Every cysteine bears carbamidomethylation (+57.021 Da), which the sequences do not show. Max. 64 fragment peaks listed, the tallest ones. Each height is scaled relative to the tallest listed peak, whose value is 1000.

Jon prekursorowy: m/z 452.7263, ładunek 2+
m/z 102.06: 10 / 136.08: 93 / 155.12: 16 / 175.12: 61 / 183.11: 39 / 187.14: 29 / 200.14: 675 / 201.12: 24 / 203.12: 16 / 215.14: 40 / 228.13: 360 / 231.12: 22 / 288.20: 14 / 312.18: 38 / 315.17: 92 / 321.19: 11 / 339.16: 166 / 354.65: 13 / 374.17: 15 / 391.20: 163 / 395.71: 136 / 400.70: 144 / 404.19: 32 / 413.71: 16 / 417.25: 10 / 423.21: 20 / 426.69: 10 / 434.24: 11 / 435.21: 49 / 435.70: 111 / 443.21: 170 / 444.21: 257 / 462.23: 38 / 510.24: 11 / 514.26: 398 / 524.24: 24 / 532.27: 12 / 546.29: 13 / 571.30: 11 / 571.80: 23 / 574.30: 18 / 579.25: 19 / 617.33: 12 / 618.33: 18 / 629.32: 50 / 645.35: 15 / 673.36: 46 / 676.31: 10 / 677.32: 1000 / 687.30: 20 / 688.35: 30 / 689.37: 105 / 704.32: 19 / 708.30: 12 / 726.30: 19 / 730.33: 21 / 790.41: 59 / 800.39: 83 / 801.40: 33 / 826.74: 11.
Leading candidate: NLYAMHR (98%)
Mods: none
Molecular formula: C39H61N13O10S
Monoisotopic mass: 903.4385 Da
Precursor error: -0.5 ppm
Neutral mass: 903.438 Da
Residues whose order the peaks leave open: none
Ions assigned:
136.08 imm Y
175.12 y1
200.14 a2
228.13 b2
312.18 y2
339.16 y5++
374.17 b3-NH3
391.20 b3
395.71 y6++
434.24 a4
444.21 parent-NH3++
462.23 b4
514.26 y4
677.32 y5
730.33 b6

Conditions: Conditions of this sample: run type: standard. Peptide fragmentation: HCD. Sample: chemically synthesised peptides.